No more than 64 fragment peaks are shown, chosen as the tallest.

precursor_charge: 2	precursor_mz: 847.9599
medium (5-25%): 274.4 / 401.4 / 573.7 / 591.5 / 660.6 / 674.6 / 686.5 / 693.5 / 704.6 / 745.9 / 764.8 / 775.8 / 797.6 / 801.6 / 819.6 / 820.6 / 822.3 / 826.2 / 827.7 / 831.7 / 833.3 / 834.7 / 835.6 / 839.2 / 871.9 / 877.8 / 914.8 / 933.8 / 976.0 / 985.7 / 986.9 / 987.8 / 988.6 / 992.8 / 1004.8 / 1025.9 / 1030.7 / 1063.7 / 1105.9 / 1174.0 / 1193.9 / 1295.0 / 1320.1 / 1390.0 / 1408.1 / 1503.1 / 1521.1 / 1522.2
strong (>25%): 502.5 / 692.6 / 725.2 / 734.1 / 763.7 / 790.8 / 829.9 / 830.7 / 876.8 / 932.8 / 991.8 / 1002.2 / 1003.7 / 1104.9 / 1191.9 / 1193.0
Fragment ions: y3 401.4, y4 502.5, y5 692.6, y6 763.7, y7 876.8, y8 991.8, y9 1104.9, y10 1191.9, y11++ 660.6, y12++ 734.1, y13++ 790.8, b5 591.5, b6 704.6, b7 819.6, b8 932.8, b9 1003.7, b11 1295.0, b13 1521.1, y5-H2O 674.6, y12-H2O++ 725.2, b6-H2O 686.5, b7-H2O 801.6, b8-H2O 914.8, b9-H2O 985.7, b12-H2O 1390.0, b13-H2O 1503.1, parent-H2O++ 839.2, y5 13C 693.5, y6 13C 764.8, b7 13C 820.6, y7 13C 877.8, b8 13C 933.8, y8 13C 992.8, b9 13C 1004.8, y9 13C 1105.9, y10 13C 1193.0, b13 13C 1522.2
Ranking:
#1 DIFQSLDLAW(kyn)TLLR (high)
PTMs: oxidation to kynurenine on W10
Formula: C78H123N19O23
Monoisotopic mass: 1693.9039 Da
Explained intensity: 73%
Bonds covered: 12 of 13
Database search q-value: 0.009
Measured neutral mass: 1693.905 Da

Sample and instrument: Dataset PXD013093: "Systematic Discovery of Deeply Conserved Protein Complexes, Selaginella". Source species: Selaginella moellendorffii. Sample details: run type: fraction series; material: green tissue; extract: native protein extract, size exclusion chromatography; fraction: SEC fraction 23. Proteolysis was carried out with trypsin. The peptides were measured on Orbitrap Fusion Lumos. Fragment m/z values are accurate only to about 0.5.